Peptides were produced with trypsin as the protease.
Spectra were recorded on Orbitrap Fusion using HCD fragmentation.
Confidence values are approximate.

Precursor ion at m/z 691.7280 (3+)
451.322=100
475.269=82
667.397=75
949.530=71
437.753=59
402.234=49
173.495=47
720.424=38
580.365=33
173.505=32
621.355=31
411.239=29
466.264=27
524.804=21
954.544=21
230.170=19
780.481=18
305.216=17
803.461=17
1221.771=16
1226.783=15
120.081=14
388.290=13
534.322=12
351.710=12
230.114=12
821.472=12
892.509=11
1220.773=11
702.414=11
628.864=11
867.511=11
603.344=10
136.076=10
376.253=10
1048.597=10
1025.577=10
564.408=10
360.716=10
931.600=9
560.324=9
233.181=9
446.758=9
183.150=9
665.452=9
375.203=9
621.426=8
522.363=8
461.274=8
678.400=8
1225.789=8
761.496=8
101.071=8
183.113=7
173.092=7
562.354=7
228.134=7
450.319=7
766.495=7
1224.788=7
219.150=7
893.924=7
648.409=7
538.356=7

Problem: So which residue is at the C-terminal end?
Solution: Residue: lysine (K).

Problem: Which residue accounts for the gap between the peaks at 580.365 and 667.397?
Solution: Delta = 87.032; match: serine (S) (residue mass 87.032).

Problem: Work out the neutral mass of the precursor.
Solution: The value is 2072.162 Da, the product of (m/z − 1.00728) and 3.

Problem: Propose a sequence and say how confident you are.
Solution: (tmtpro)-AASSVTAGVASSLSEK(tmtpro) - almost certain, 99%

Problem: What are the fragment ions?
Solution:
mz,ion
451.32,y1
667.40,y3
949.53,b8
720.42,b5
580.37,y2
621.36,b4
954.54,y6
780.48,y4
305.22,intact tag
803.46,b6-H2O
534.32,b3
230.11,TAG internal
821.47,b6
892.51,b7
702.41,b5-H2O
867.51,y5
603.34,b4-H2O
376.25,b1
1048.60,b9
1025.58,y7
173.09,TA internal
562.35,y2-H2O
228.13,AGV internal

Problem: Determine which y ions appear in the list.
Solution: y1, y2, y3, y4, y5, y6 and y7.